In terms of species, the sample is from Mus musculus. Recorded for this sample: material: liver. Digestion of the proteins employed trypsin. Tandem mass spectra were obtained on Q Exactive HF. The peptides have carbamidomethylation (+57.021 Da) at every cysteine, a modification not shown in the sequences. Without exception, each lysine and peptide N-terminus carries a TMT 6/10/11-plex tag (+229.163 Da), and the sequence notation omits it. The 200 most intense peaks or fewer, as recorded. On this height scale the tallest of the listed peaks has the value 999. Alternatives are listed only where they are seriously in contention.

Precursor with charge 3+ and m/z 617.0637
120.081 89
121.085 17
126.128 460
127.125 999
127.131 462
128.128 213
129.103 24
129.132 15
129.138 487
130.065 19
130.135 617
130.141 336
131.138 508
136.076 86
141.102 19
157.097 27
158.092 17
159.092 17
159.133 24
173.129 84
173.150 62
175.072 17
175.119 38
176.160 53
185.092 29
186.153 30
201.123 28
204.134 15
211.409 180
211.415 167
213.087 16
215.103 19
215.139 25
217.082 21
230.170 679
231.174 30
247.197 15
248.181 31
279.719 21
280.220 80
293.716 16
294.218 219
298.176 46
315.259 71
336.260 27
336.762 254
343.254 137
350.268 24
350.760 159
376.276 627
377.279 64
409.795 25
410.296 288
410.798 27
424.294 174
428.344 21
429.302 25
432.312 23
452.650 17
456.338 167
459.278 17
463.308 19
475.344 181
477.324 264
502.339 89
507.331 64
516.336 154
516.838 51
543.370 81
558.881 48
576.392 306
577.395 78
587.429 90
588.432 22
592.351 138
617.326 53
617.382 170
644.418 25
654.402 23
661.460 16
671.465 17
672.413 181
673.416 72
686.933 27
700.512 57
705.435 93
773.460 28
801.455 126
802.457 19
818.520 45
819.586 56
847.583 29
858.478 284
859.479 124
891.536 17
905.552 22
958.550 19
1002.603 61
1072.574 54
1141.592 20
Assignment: KLFPSLLDTK, 99%
Mods: only the fixed ones
Molecular formula: C79[13C]12H152N15[15N]3O21
Theoretical neutral mass: 1848.1693 Da
Error: -0.0 ppm
Matched intensity: 63%
Bond coverage: 9 of 9
Source protein: Glycine N-acyltransferase (Glyat, Q91XE0)
Position in protein: 142-151
Organism: Mus musculus
Stretches of unproven order: none
Peak labels:
* 120.081 = F immonium
* 121.085 = F immonium M+1
* 126.128 = reporter
* 127.125 = reporter
* 127.131 = reporter
* 128.128 = reporter
* 129.132 = reporter
* 129.138 = reporter
* 130.135 = reporter
* 130.141 = reporter
* 131.138 = reporter
* 230.170 = whole tag
* 231.174 = whole tag M+1
* 294.218 = b1 2+
* 298.176 = internal-PSL
* 350.760 = b2 2+
* 376.276 = y1
* 377.279 = y1 M+1
* 424.294 = b3 2+
* 477.324 = y2
* 507.331 = b5-H2O 2+
* 516.336 = b5 2+
* 516.838 = b5 2+ M+1
* 587.429 = b1
* 588.432 = b1 M+1
* 592.351 = y3
* 686.933 = b8 2+
* 700.512 = b2
* 705.435 = y4
* 818.520 = y5
* 819.586 = a3
* 847.583 = b3
* 905.552 = y6
* 1002.603 = y7
Probably mixed in: LISEEGVDSLTVK [z=3] - b2 456.338, y2 475.344, b3 543.370, y3 576.392, b4 672.413, b5 801.455, b6 858.478, y6 891.536, b8 1072.574